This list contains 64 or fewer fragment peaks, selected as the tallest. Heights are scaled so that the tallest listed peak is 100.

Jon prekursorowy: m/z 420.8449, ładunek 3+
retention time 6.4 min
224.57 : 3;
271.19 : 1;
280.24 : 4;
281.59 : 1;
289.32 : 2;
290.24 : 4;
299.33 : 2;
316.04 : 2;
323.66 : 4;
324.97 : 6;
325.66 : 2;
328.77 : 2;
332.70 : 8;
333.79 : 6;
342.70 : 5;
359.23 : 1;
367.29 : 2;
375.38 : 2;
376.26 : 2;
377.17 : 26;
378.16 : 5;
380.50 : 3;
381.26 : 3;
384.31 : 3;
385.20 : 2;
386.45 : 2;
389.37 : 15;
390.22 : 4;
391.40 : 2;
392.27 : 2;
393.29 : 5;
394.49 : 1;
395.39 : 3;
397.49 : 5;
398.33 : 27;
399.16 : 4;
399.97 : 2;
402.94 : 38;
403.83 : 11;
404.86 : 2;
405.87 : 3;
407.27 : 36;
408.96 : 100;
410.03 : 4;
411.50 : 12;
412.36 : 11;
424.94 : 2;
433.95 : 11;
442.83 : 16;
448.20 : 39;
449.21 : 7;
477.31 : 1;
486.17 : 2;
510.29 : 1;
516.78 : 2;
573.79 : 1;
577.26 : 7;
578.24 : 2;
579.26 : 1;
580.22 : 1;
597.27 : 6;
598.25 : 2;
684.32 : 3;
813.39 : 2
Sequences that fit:
* NNHSGSSEASDR | 99%
Precursor error: +0.2 ppm
Backbone bonds with an ion: 5 of 11
Measured neutral mass: 1259.513 Da
Order not fixed by the main ion series: N1-G5, S10-R12
Assigned peaks: y6(2+) = 332.70 | b7(2+) = 342.70 | y7(2+) = 376.26 | y3 = 377.17 | y3+i = 378.16 | b8-18(2+) = 398.33 | b8(2+) = 407.27 | b9-18(2+) = 433.95 | b9(2+) = 442.83 | y4 = 448.20 | y4+i = 449.21 | y5 = 577.26 | y5+i = 578.24 | b6 = 597.27 | b6+i = 598.25 | b7 = 684.32

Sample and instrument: The material is from Clostridioides difficile 050-P50-2011. Cells lysed by sonication in urea/thiourea/CHAPS buffer, acetone precipitation, SDS-PAGE with lanes cut into 10 slices, in-gel trypsin digestion; nanoLC (self-packed C18, 80 min acetic acid/acetonitrile gradient) on an Orbitrap Elite. The sample: material: cells (cytoplasmic proteome); genotype: wild type; treatment: low iron; dose: 0.2 µM iron; time: exponential growth phase; medium: Clostridium difficile minimal medium (CDMM). Proteolysis: trypsin. These are CID spectra acquired on LTQ Orbitrap Elite. Fragment masses are of low resolution, good to about 0.5 m/z.